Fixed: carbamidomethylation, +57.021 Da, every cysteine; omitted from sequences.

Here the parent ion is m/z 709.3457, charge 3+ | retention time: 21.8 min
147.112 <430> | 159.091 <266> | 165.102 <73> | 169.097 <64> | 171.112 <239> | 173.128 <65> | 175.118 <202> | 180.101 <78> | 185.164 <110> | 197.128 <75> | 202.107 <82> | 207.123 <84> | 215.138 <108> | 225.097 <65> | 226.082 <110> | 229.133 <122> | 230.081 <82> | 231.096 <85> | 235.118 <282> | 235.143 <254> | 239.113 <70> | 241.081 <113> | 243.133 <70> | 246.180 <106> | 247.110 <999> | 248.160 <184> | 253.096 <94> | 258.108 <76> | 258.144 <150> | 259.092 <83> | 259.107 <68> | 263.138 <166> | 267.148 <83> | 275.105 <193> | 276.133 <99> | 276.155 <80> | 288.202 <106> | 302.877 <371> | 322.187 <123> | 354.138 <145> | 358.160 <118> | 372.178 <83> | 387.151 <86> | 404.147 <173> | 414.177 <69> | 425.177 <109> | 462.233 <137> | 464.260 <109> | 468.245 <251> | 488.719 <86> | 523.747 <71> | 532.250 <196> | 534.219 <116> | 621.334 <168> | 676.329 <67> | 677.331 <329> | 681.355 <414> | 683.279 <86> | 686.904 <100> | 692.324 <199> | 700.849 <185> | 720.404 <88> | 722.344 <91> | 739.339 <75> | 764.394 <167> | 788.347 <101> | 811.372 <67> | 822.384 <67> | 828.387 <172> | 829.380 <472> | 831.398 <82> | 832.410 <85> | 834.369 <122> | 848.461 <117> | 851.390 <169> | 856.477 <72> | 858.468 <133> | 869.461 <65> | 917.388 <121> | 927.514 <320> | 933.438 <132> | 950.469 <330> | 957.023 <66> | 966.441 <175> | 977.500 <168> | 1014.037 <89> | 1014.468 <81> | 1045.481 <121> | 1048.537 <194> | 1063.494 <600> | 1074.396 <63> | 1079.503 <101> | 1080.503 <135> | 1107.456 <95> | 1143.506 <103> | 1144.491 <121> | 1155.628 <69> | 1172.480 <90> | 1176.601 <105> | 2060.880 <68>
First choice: (+42.01)-KFFQEEVIPHHTEWEK
Certainty: 0.90
Could also be: none in contention
Mods: acetylation on the N-terminus
Calculated monoisotopic mass: 2125.0269 Da
Error: -5.5 ppm
Cleavages seen: 12 of 15
Protein match: Long-chain specific acyl-CoA dehydrogenase, mitochondrial (Acadl, P51174)
Location: 66-81
Taxon: Mus musculus
Neutral mass: 2125.015 Da
Order not fixed by the main ion series: Q4-E5, T12-E13
Fragment matches:
147.112 y1
276.155 y2
462.233 y3
692.324 y5
829.380 y6
966.441 y7
1063.494 y8
532.250 y8^2+
831.398 y13^2+
171.112 b1
722.344 b5
851.390 b6
950.469 b7
258.144 y2-H2O
811.372 y6-H2O
1045.481 y8-H2O
822.384 y13-H2O^2+
834.369 b6-NH3
933.438 b7-NH3
358.160 EEV internal
372.178 PHH internal
387.151 QEE internal
534.219 FQEE internal
788.347 PHHTEW internal
159.091 immonium W

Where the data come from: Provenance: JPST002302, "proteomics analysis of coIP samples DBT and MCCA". The material is from Mus musculus. The sample: genotype: wild type; treatment: anti-MCCA antibody pull-down. The protease used was trypsin. MS/MS on Q Exactive, fragmentation by HCD.